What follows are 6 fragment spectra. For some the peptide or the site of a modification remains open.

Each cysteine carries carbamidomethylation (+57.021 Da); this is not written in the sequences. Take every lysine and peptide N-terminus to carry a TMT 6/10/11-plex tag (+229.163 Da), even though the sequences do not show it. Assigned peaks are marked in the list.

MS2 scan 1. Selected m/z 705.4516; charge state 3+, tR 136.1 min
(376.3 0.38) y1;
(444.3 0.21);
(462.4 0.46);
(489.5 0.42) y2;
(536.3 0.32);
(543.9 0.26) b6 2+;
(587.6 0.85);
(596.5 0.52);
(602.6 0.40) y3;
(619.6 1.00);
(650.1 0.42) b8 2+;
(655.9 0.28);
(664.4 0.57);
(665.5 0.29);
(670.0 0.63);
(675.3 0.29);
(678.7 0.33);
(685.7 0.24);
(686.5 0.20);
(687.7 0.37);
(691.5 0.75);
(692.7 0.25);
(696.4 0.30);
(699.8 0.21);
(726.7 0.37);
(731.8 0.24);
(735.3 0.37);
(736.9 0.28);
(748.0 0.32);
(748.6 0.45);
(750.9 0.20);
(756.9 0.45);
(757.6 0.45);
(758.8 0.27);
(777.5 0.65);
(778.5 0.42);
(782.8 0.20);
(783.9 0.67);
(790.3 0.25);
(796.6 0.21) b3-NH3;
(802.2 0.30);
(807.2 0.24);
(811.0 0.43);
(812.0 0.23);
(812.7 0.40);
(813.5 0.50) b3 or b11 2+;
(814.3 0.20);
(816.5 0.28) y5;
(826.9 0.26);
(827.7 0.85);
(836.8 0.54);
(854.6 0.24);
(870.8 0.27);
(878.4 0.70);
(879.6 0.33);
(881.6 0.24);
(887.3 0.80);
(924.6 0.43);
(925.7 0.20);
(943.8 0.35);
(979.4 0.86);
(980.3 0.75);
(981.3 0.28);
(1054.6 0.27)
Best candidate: EKPGSEVLTLLLK, medium
Observed mass: 2113.333 Da

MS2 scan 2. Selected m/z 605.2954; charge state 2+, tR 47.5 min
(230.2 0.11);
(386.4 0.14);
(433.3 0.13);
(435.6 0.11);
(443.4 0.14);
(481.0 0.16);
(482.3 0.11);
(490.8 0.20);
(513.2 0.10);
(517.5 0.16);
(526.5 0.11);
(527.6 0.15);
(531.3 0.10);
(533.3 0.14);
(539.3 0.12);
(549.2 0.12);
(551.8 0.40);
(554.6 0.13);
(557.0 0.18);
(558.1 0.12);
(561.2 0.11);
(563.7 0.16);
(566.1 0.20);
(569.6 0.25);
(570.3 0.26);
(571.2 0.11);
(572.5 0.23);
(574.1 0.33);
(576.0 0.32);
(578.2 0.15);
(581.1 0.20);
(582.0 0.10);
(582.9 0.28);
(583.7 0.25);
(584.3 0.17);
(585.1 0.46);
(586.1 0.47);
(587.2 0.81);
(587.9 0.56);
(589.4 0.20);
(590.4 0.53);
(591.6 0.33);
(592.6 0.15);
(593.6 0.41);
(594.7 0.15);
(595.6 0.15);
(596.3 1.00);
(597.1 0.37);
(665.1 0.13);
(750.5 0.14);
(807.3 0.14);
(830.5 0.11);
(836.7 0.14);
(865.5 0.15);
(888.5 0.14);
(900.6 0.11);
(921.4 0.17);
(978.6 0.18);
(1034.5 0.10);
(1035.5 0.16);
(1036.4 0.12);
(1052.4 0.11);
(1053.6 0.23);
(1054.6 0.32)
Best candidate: unidentified
Observed mass: 1208.576 Da

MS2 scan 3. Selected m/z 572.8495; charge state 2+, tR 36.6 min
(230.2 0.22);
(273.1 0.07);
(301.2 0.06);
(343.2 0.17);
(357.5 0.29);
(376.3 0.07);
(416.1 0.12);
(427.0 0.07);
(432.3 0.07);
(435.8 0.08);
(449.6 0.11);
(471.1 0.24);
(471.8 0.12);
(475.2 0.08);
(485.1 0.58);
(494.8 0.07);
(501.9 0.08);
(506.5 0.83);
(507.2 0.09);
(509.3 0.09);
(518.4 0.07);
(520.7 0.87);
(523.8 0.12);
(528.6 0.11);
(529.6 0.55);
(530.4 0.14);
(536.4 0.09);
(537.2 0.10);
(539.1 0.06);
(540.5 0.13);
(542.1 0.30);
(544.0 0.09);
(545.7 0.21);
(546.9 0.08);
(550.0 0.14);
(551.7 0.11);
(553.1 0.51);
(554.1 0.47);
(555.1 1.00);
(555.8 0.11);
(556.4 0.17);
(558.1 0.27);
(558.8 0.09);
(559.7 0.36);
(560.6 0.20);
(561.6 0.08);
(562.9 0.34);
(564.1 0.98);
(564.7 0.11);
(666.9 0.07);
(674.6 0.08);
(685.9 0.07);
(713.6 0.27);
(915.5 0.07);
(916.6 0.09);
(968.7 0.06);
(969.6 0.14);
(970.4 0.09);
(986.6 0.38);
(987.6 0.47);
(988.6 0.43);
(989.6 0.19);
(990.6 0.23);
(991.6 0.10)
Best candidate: no confident match
Observed mass: 1143.684 Da

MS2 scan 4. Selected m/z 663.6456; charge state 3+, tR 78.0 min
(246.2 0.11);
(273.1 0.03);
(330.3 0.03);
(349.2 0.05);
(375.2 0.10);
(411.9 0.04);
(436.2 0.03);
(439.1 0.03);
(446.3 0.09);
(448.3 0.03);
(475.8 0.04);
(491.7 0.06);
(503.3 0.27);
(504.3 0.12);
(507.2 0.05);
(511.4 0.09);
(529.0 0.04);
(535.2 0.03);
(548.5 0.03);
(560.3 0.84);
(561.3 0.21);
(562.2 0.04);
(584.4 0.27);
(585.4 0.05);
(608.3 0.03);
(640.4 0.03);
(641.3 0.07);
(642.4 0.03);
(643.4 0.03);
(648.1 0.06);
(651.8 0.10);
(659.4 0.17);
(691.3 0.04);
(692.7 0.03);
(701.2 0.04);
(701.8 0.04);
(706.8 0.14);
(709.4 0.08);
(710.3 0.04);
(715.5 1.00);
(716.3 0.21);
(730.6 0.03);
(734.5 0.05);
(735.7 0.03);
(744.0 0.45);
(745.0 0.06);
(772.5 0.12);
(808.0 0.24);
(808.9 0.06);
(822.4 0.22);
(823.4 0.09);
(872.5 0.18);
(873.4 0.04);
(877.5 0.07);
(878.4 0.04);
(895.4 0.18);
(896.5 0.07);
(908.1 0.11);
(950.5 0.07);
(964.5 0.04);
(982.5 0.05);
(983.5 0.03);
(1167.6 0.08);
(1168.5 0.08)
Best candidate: no peptide assigned
Observed mass: 1987.915 Da

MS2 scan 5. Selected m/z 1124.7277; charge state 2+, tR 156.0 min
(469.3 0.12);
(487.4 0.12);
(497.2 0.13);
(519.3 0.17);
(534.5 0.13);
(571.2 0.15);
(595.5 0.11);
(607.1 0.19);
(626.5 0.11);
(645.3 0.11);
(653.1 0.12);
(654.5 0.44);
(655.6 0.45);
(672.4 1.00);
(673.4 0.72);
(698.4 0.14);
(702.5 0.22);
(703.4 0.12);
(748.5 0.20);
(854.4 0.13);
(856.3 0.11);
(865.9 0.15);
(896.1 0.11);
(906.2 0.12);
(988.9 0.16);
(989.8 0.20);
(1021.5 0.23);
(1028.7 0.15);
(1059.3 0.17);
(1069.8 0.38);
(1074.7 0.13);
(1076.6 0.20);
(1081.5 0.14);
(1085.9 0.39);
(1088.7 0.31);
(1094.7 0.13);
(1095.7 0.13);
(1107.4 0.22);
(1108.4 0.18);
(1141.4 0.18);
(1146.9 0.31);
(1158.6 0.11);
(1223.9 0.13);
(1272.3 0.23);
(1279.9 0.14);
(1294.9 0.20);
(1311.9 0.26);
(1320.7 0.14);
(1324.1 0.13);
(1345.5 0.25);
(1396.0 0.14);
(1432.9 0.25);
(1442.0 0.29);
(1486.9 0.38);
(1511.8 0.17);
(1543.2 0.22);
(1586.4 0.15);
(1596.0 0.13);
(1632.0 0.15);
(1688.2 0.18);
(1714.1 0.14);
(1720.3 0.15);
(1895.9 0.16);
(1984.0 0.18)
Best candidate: no reliable match
Observed mass: 2247.441 Da

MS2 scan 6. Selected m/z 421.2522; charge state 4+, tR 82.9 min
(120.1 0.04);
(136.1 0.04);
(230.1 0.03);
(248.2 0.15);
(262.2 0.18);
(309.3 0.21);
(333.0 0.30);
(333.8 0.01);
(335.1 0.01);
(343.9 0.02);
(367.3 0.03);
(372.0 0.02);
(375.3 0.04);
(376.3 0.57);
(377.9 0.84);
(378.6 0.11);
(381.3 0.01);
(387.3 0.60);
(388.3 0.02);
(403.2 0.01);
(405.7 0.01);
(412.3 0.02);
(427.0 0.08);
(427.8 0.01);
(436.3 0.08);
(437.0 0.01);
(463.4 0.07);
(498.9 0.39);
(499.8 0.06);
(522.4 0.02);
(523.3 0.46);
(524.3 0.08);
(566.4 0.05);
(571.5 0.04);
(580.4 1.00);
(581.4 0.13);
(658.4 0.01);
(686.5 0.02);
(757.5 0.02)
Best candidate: unidentified
Observed mass: 1680.980 Da

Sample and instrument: Sample organism: Homo sapiens. On-bead tryptic digestion of proximity-labeled proteins, TMT 11-plex labeling, high-pH reversed-phase fractionation into eight fractions; nanoLC C18 50 cm, Orbitrap Fusion with multinotch SPS-MS3 quantitation. The digest was prepared with trypsin. For these measurements the instrument was Orbitrap Fusion and fragmentation was done by CID. Fragment tolerance: 0.5 m/z.